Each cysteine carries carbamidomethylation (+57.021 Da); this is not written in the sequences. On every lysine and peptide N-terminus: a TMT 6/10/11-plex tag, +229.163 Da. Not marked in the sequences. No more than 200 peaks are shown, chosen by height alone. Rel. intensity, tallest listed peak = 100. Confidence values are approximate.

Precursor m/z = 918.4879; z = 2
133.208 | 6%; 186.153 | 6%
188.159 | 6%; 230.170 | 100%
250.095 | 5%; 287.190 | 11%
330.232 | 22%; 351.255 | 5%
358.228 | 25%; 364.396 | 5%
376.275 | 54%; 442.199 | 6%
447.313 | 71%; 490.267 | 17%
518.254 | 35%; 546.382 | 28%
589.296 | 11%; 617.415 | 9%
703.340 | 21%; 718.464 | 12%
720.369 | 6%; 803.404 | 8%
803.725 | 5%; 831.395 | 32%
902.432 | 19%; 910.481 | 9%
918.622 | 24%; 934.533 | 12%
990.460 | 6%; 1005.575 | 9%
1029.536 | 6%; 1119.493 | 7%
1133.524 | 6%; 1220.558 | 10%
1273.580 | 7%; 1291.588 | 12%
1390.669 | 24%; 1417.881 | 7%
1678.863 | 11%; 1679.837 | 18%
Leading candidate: GACANQASETAVAK (prob. 99%)
Modifications: only the fixed ones
Precursor error: -0.0 ppm
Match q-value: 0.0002
Source protein: ATP-citrate synthase (ACLY, P53396)
Residues: 762-775
Taxon: Homo sapiens
Peptide ends: one end was not made by the enzyme
Peak labels: {"230.170": "cleaved tag", "287.190": "b1", "330.232": "a2", "358.228": "b2", "376.275": "y1", "447.313": "y2", "490.267": "a3", "518.254": "b3", "546.382": "y3", "589.296": "b4", "617.415": "y4", "703.340": "b5", "718.464": "y5", "803.404": "a6", "831.395": "b6", "902.432": "b7", "934.533": "y7", "1005.575": "y8", "1273.580": "b11-NH3"}

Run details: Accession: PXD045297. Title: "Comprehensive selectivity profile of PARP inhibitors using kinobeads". The sample was sourced from Homo sapiens. Experimental condition: material: lysate mix of HEK293, K-562, HepG2 cells and placenta; method: kinobeads pull-down, TMT labelled. Proteolytic enzyme: trypsin.